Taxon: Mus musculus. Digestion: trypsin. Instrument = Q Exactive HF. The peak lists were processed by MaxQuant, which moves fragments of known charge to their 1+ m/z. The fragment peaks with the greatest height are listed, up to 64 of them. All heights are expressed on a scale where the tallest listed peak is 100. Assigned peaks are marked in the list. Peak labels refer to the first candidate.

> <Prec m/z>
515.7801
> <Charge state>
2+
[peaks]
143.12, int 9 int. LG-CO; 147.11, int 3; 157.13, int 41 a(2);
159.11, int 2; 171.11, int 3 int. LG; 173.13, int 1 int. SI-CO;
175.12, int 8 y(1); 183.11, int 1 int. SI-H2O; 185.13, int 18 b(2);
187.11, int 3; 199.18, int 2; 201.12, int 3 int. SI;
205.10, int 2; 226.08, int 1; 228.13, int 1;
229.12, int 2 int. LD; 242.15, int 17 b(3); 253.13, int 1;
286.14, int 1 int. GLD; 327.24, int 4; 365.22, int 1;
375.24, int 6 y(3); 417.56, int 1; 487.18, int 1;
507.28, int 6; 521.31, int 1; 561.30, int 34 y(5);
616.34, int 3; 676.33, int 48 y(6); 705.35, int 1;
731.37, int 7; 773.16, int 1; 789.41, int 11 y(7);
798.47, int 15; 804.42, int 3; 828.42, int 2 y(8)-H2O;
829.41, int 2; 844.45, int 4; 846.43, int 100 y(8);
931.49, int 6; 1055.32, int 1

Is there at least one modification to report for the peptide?
No, nothing to report.

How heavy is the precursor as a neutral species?
First m/z − 1.00728, then × 2: 1029.546 Da.

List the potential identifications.
ALGLDGESIR, 99%

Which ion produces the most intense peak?
Peak m/z 846.43 -> y(8): the last 8 residues (GLDGESIR), charge 1+.